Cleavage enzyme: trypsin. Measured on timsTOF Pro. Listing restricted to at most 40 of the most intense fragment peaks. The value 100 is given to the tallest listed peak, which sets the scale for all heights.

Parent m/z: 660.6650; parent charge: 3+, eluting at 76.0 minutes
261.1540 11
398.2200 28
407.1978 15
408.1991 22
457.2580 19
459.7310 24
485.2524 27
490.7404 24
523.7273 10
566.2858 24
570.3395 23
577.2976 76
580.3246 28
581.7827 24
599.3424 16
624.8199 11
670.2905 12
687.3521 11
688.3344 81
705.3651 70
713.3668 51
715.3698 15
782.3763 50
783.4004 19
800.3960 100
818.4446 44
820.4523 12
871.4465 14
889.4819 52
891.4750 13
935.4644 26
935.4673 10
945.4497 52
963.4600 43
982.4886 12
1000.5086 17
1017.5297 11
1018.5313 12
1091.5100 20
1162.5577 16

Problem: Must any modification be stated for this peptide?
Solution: No, none to report.

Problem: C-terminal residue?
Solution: That is lysine (K).

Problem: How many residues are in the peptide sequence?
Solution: Length: 17 residues.

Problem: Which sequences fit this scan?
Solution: FLHSLDSYQALQGLMEK
Assignment confidence: very strong
Close rivals: none

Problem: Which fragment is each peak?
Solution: 398.2200 b3, 407.1978 y3, 457.2580 a4, 485.2524 b4, 577.2976 y5, 580.3246 b5-18, 581.7827 b10^2, 687.3521 y6-18, 688.3344 y6-17, 705.3651 y6, 713.3668 b6, 782.3763 b7-18, 800.3960 b7, 818.4446 y7, 889.4819 y8, 935.4644 a8, 945.4497 b8-18, 963.4600 b8, 1000.5086 y9-17, 1017.5297 y9, 1018.5313 y9 iso1, 1091.5100 b9, 1162.5577 b10